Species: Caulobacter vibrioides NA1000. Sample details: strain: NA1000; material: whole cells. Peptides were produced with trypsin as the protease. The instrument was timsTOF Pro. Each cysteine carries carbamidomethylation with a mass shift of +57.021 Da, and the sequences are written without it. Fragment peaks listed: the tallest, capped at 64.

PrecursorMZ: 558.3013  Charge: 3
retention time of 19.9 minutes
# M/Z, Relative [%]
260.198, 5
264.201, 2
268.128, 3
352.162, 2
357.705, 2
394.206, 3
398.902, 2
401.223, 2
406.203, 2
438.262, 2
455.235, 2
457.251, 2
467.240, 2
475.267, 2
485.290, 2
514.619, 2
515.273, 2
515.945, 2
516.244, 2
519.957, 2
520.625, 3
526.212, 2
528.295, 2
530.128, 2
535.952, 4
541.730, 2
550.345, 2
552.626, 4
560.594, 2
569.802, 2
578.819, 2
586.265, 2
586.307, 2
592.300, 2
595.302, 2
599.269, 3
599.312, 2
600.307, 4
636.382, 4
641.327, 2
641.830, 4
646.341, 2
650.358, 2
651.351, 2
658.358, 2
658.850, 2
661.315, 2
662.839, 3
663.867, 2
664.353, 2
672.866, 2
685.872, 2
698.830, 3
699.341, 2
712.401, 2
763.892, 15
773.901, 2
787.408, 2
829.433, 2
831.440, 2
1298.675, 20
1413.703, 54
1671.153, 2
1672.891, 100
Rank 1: DTGELRRPHHVDLK
Estimated confidence: 85%
PTMs: none
Molecular formula: C71H117N25O22
Theoretical neutral mass: 1671.8805 Da
Mass error: +0.9 ppm
Explained intensity: 64%
Protein match: Large ribosomal subunit protein bL32 (rpmF, B8GW65)
Taxon: Caulobacter vibrioides
Neutral mass: 1671.882 Da
What each peak is: 260.198 y2, 352.162 internal HVD, 519.957 y13 3+, 552.626 precursor-NH3 3+, 600.307 b10 2+, 641.327 b11-NH3 2+, 763.892 b13 2+, 1298.675 b11, 1413.703 b12, 1672.891 precursor